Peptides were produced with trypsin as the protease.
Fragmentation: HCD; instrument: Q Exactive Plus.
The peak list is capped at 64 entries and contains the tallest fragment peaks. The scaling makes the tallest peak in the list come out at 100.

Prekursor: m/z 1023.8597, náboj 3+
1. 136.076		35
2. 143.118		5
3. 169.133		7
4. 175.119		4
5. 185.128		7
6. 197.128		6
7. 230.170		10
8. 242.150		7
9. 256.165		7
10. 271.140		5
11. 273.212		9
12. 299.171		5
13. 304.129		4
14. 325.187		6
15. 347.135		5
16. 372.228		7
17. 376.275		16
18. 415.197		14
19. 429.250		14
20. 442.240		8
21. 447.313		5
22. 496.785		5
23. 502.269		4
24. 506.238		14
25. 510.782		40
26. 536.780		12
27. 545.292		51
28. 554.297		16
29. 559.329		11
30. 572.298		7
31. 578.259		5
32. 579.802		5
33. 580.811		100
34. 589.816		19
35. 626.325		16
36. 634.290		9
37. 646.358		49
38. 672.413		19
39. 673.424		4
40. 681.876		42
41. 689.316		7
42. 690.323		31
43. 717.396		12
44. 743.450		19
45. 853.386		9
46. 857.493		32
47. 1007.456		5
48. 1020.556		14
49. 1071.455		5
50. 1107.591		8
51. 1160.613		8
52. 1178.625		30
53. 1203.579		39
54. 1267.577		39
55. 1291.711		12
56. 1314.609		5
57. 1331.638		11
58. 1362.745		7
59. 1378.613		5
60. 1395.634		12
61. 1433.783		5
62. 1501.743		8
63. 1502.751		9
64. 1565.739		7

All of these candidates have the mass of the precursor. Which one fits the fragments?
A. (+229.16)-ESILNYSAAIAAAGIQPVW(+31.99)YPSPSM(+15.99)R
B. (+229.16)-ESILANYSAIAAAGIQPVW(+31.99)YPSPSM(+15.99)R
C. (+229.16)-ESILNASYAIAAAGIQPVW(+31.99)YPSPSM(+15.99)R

B.

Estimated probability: 90%
Peak identities: Y immonium = 136.08, y1 = 175.12, intact tag = 230.17, internal AGI = 242.15, internal AIA = 256.17, internal AAAG = 271.14, internal LAN = 299.17, internal QPV = 325.19, internal PVW(+31.99) = 415.20, y4-CH4SO = 442.24, y4 = 506.24, b3 = 559.33, internal PVW(+31.99)Y = 578.26, y6-CH4SO = 626.33, y10^2 = 634.29, b4 = 672.41, y11-H2O^2 = 689.32, y6 = 690.32, b5 = 743.45, y7 = 853.39, b6 = 857.49, y8-CH4SO = 1007.46, b7 = 1020.56, y8 = 1071.46, b8 = 1107.59, b9-H2O = 1160.61, b9 = 1178.63, y10-CH4SO = 1203.58, y10 = 1267.58, b10 = 1291.71, y11-CH4SO = 1331.64, b11 = 1362.75, y11-NH3 = 1378.61, y11 = 1395.63, b12 = 1433.78, y13-CH4SO = 1501.74, y13-CH4SO+i = 1502.75, y13 = 1565.74